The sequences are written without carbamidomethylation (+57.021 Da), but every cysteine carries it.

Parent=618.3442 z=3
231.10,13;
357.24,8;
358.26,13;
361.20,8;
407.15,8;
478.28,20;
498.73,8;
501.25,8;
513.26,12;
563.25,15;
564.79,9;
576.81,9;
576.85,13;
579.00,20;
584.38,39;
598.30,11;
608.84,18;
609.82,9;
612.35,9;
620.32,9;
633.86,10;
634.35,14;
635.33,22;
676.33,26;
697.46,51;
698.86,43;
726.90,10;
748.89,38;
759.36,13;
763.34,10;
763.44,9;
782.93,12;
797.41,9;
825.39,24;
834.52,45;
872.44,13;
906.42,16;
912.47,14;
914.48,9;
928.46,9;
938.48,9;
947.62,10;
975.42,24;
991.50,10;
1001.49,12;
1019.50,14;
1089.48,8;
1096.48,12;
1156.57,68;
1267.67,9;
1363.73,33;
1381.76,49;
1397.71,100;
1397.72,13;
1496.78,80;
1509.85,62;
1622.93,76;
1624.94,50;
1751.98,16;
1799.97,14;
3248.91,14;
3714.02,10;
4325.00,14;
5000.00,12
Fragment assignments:
357.24: y3 +PIK
584.38: y5 +QV
697.46: y6 +I
834.52: y7 +H
947.62: y8 +L
633.86: y11(2+) +DGF
1381.76: y12 +D
1509.85: y13 +K
1622.93: y14 +L
1751.98: y15 +E
231.10: b2 +TE
759.36: b7
906.42: b8 +F
1019.50: b9 +L
1156.57: b10 +H
635.33: b11(2+) +I
1397.71: b12 +Q
1496.78: b13 +V
748.89: b13(2+)
797.41: b14(2+) +P
1363.73: y12-H2O
1001.49: b9-H2O
501.25: b9-H2O(2+)
612.35: parent-H2O(3+)
478.28: int HIQV
Peptide matches: {"TELKDDGFLHIQVPIK": "almost certain, 99%"}
PTMs: none; Intensity explained: 60%; Bonds covered: 13 of 15; Neutral mass: 1852.011 Da

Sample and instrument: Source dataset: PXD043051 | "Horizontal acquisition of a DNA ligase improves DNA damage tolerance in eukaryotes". The material is from Adineta vaga. Sample conditions: material: whole animal soluble protein extract. Peptides were produced with trypsin as the protease. Spectra from timsTOF Pro.